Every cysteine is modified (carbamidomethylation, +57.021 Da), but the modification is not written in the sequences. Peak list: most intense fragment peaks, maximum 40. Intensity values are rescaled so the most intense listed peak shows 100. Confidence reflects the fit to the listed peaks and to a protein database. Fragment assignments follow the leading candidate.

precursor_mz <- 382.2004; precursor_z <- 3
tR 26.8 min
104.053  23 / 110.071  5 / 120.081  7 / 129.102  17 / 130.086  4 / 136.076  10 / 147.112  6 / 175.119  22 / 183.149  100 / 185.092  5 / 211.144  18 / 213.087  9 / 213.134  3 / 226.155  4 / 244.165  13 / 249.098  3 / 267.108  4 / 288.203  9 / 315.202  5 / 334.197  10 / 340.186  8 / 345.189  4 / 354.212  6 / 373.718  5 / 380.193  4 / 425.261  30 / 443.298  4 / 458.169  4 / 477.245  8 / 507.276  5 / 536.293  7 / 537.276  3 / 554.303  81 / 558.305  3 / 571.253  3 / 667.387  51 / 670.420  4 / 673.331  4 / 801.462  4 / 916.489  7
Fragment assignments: 147.11 (y1 +K); 244.17 (y2 +P); 315.20 (y3 +A); 443.30 (y4 +K); 670.42 (y6 +NI); 801.46 (y7 +M); 916.49 (y8 +D); 507.28 (y9^2 +P); 129.10 (y1-H2O); 130.09 (y1-NH3); 226.16 (y2-H2O); 104.05 (immonium M)
Proposed peptides:
1. MPDMNIKAPK (strong)
Mods: none
Formula: C49H85N13O14S2
Monoisotopic mass: 1143.5780 Da
Mass error: +1.2 ppm
Explained intensity: 18%
Bond coverage: 8 of 9
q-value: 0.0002
From protein: Neuroblast differentiation-associated protein AHNAK (AHNAK, Q09666)
Protein's organism: Homo sapiens
Measured neutral mass: 1143.579 Da

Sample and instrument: This sample is of Homo sapiens origin. Deep label-free proteomics of cardiac biopsies taken during mitral valve surgery from patients with mitral valve regurgitation and dilated left atrium but no atrial fibrillation, comparing right atrium, left atrium and left ventricle. These runs cover only right atrial biopsies from three individuals, each pre-fractionated into 12 high-pH fractions. Conditions of this sample: material: right atrium biopsy; clinical group: mitral valve regurgitation; fraction: 2. Proteins were digested with trypsin. Fragmentation by HCD; spectra measured on Q Exactive.